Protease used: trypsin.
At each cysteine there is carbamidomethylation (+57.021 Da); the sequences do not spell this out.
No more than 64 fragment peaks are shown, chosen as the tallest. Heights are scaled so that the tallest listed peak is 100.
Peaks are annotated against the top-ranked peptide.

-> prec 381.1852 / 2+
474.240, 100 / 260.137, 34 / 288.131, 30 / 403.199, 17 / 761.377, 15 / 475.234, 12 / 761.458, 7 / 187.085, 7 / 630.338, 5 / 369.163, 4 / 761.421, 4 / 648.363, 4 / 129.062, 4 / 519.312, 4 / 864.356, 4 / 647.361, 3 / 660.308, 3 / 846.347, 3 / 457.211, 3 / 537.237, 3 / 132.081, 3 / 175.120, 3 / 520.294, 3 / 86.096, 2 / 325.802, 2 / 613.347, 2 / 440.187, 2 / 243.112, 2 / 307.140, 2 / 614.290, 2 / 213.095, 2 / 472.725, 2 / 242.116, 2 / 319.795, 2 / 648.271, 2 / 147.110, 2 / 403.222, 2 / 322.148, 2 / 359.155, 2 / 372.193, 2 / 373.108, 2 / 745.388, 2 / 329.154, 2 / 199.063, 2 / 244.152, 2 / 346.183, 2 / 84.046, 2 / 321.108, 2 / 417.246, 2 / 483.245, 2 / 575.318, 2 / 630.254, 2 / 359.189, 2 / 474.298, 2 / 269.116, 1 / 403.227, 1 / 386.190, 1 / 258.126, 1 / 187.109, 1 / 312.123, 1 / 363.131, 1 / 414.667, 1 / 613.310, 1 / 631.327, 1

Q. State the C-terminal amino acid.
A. R, arginine.

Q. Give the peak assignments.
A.
175.120 y1+
346.183 y3+
403.199 y4+
474.240 y5+
288.131 b2+
329.154 y3-NH3+
457.211 y5-NH3+
322.148 y6-NH3++
260.137 a2+

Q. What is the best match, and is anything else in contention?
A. TWAGGNR [90%]